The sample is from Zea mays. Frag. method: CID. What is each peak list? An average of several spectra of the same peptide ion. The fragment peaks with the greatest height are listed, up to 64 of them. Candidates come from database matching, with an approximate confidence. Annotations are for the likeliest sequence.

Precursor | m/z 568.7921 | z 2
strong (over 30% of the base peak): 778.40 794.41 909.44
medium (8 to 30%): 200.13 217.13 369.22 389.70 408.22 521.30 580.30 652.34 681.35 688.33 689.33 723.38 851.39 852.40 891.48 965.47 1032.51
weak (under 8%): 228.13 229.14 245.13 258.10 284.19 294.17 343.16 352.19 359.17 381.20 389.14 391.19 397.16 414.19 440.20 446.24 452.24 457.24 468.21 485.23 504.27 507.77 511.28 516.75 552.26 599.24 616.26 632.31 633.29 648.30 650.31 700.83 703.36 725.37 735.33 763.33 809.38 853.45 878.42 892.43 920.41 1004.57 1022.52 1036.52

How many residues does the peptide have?
Peptide length = 10 residues.

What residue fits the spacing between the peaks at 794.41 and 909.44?
Peak-to-peak difference 115.03; matches aspartate (D), residue mass 115.03.

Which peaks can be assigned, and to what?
{"294.17": "y_2 +FK", "408.22": "y_3 +N", "521.30": "y_4 +I", "652.34": "y_5 +M", "723.38": "y_6 +A", "794.41": "y_7 +A", "909.44": "y_8 +D", "1022.52": "y_9 +I", "228.13": "b_2 +NI", "343.16": "b_3 +D", "414.19": "b_4 +A", "485.23": "b_5 +A", "616.26": "b_6 +M", "391.19": "y_3-NH3", "504.27": "y_4-NH3", "397.16": "b_4-NH3", "468.21": "b_5-NH3", "599.24": "b_6-NH3", "200.13": "a_2", "457.24": "a_5", "217.13": "int(MI-CO)", "245.13": "int(MI)", "258.10": "int(DAA)", "359.17": "int(MIN)", "389.14": "int(DAAM)"}

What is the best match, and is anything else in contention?
NIDAAMINFK (secure, 99%)

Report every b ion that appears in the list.
b2, b3, b4, b5 and b6.

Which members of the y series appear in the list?
y2, y3, y4, y5, y6, y7, y8 and y9.